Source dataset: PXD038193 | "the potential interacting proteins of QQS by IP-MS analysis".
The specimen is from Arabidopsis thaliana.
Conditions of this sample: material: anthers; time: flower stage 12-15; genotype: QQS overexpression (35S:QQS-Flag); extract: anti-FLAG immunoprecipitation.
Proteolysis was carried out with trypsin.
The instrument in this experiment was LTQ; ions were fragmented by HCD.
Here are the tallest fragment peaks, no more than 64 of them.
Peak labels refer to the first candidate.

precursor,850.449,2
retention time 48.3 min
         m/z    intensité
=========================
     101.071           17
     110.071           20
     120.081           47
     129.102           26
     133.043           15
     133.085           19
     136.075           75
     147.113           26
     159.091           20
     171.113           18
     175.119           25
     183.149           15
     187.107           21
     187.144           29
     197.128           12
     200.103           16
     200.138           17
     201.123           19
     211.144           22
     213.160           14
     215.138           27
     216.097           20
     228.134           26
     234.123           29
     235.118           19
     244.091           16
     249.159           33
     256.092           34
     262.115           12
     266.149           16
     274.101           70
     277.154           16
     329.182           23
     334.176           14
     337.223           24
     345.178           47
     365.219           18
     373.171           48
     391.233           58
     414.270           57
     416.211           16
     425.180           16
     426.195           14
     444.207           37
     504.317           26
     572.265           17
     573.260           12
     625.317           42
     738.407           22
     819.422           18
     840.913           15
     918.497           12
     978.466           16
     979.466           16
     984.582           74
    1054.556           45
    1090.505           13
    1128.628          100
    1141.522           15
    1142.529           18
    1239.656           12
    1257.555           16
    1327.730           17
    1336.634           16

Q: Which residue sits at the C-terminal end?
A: Residue: lysine (K).

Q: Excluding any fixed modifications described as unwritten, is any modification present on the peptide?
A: None.

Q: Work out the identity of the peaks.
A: 147.113 is y1+, 391.233 is y3+, 504.317 is y4+, 819.422 is y7+, 918.497 is y8+, 1128.628 is y10+, 1327.730 is y12+, 274.101 is b3+, 373.171 is b4+, 444.207 is b5+, 572.265 is b6+, 129.102 is y1-H2O+, 277.154 is y2-NH3+, 1239.656 is y11-NH3+, 256.092 is b3-H2O+, 426.195 is b5-H2O+, 345.178 is a4+, 416.211 is a5+, 625.317 is PLVEAD internal, 101.071 is immonium Q, 120.081 is immonium F

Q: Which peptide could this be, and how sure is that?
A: ASDVAQPLVEADIPFK, 0.99

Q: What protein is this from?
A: (thale cress) hypothetical protein (AT9943_LOCUS960, A0A7G2DQ29), residues 432 to 447 (other genes whose proteins hold it: 2).

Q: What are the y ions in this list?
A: y1, y3, y4, y7, y8, y10 and y12.

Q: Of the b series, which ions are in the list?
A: b3, b4, b5 and b6.